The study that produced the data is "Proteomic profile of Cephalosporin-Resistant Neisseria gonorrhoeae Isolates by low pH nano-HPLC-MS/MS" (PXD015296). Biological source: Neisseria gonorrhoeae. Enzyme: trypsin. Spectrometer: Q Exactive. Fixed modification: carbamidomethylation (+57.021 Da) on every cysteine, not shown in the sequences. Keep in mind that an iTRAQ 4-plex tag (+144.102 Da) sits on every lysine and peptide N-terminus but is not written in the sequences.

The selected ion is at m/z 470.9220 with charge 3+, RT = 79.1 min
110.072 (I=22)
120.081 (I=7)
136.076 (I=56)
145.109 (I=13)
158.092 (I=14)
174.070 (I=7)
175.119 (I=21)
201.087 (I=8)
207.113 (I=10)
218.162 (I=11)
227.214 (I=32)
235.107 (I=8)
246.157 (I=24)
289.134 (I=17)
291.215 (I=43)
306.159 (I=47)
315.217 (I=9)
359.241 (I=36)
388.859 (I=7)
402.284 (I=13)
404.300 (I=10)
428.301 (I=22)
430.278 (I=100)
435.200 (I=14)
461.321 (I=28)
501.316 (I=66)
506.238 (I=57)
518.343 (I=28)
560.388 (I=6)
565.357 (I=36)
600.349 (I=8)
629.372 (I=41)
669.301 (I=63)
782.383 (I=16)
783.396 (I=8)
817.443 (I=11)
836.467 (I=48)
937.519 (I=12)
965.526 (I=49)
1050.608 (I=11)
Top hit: TLAAQLYAEMR, probability 0.99
Calculated monoisotopic mass: 1409.7459 Da; Bonds covered: 10 of 10; From protein: UvrABC system protein B (uvrB, Q50939); Residues: 74-84; Species: Neisseria gonorrhoeae; Neutral mass: 1409.744 Da; Residues whose order the peaks leave open: none
Peaks accounted for: 430.278 [b3]; 501.316 [b4]; 669.301 [y5]; 506.238 [y4]; 136.076 [Imm-Y]; 306.159 [y2]; 629.372 [b5]; 359.241 [b2]; 246.157 [b1]; 175.119 [y1]; 289.134 [y2-NH3]; 782.383 [y6]; 435.200 [y3]; 158.092 [y1-NH3]; 145.109 [intact tag]; 402.284 [a3]; 218.162 [a1]; 207.113 [int YA-CO]; 235.107 [int YA]; 201.087 [int AE]